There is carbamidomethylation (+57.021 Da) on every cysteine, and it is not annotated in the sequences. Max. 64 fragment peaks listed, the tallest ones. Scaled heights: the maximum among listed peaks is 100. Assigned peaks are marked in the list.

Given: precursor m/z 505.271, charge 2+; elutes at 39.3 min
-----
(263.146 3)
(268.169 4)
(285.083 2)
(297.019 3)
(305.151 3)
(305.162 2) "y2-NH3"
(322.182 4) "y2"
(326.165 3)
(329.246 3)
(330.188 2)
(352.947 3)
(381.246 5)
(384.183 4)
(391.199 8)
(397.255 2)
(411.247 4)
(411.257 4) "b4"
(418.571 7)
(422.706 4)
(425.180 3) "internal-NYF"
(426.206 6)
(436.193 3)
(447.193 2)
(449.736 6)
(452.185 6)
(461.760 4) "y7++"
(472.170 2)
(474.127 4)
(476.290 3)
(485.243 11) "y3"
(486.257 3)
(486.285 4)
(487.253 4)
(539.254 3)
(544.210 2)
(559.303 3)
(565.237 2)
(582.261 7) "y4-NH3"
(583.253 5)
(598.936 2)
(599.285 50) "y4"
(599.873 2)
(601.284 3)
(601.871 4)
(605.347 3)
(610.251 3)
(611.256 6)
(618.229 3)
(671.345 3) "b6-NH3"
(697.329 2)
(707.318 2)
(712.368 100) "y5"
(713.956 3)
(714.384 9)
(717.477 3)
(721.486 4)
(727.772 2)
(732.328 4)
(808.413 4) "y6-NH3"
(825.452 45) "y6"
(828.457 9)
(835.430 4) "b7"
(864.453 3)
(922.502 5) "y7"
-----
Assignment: SPILNYFR - secure, 99%
PTMs: none | Molecular formula: C48H72N12O12 | Explained intensity: 57% | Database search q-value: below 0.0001 | Observed mass: 1008.527 Da

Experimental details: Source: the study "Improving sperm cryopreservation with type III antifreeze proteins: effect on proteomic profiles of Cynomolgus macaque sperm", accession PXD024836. The protease used was trypsin. Acquired on timsTOF Pro.